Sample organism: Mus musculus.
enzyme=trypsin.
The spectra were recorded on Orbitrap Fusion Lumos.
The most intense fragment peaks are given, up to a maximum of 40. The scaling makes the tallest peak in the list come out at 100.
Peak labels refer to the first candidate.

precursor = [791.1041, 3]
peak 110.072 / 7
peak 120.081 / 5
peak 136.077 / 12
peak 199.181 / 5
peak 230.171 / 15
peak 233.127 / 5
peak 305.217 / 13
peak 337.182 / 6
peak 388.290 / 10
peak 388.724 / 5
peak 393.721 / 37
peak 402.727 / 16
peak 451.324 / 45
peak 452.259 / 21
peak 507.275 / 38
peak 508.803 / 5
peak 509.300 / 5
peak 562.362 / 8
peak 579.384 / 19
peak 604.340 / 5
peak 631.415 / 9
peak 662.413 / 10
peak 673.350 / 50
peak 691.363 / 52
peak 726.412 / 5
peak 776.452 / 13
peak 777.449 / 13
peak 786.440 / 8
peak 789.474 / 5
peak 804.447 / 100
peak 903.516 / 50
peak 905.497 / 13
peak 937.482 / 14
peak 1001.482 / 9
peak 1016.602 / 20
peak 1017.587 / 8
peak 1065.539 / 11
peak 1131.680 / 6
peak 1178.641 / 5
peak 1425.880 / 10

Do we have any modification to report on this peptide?
Yes. To be listed: a TMTpro tag on the N-terminus, carbamidomethylation on C11, oxidation on M13 and a TMTpro tag on K15.

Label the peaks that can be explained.
451.324 -> y1 +K(+304.21), 579.384 -> y2 +Q, 726.412 -> y3 +M(+15.99), 1001.482 -> y5 +C(+57.02)D, 507.275 -> b2 +(+304.21)-SD, 691.363 -> b4 +PS, 804.447 -> b5 +I, 903.516 -> b6 +V, 1016.602 -> b7 +L, 562.362 -> y2-NH3, 777.449 -> y4-CH4SO, 937.482 -> y5-CH4SO, 1065.539 -> y6-CH4SO, 673.350 -> b4-H2O, 786.440 -> b5-H2O, 776.452 -> a5, 305.217 -> intact tag

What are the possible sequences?
- (+304.21)-SDPSIVLLLQC(+57.02)DM(+15.99)QK(+304.21) (prob. 99%)